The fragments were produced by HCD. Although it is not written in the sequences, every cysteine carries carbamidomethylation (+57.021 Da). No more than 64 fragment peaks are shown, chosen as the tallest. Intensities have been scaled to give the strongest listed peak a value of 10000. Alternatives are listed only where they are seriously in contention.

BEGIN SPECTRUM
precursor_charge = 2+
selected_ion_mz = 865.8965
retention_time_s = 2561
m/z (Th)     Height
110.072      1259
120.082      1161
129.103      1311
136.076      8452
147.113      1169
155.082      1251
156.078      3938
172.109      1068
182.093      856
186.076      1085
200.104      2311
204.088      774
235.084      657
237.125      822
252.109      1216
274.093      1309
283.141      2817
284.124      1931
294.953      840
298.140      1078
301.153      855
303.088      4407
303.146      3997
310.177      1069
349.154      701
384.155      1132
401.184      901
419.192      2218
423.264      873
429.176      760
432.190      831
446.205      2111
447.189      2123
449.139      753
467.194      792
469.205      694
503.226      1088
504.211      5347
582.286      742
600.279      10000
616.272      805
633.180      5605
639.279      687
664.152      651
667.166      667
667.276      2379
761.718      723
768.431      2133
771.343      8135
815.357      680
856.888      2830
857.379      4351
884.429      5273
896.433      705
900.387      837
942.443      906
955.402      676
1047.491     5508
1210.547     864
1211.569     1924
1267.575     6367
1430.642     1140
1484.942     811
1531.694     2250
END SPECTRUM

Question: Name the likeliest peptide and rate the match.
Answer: {"QATYGYYLGNPAEFH": "near certain, 99%"}

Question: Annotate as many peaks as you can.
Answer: [(600.279, "y5"), (136.076, "imm(Y)"), (771.343, "y7"), (1267.575, "y11"), (1047.491, "y9"), (504.211, "b5-NH3"), (884.429, "y8"), (857.379, "p-NH3²⁺"), (303.146, "y2"), (156.078, "y1"), (856.888, "p-H2O²⁺"), (283.141, "b3-H2O"), (667.276, "b6-NH3"), (200.104, "b2"), (1531.694, "y13"), (447.189, "b4-NH3"), (446.205, "b4-H2O"), (284.124, "b3-NH3"), (110.072, "imm(H)"), (120.082, "imm(F)"), (1430.642, "y12"), (384.155, "internal YGY"), (503.226, "y4"), (298.140, "internal PAE"), (172.109, "a2"), (942.443, "b8-H2O"), (1210.547, "y10"), (182.093, "b2-H2O"), (301.153, "b3"), (432.190, "y3")]